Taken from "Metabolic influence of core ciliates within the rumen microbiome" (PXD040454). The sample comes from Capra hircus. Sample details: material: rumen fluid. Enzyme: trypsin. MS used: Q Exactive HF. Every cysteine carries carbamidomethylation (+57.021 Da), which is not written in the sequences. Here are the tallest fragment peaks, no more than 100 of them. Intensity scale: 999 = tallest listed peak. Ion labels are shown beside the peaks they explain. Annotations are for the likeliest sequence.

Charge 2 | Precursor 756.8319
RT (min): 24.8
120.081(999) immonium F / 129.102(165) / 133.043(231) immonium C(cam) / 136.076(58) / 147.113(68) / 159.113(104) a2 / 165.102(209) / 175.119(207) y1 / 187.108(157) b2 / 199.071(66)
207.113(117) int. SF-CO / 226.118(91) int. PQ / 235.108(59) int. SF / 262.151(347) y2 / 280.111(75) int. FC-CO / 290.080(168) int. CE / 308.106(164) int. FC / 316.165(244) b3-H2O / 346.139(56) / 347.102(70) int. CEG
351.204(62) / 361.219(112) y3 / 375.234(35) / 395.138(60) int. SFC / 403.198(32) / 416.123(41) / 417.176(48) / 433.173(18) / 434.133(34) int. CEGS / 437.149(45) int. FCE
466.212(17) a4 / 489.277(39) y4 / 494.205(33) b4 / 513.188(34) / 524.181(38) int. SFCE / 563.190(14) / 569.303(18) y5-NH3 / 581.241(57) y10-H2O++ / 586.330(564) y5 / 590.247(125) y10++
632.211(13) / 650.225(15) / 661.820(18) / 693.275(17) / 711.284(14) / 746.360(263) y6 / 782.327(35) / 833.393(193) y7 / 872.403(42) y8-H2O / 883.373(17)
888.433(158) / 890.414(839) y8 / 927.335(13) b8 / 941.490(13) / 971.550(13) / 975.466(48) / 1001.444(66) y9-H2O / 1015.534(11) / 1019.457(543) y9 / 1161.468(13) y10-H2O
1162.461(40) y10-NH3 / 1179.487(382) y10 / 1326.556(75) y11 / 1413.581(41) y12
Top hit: VSFCEGSCPQVSR
Confidence: firm, 99%
Modified residues: only the fixed ones | Chemical formula: C61H97N19O22S2 | Calculated mass: 1511.6497 Da | Precursor error: -0.3 ppm | Share of listed intensity explained: 84% | Neutral mass: 1511.649 Da | Residues whose order the peaks leave open: none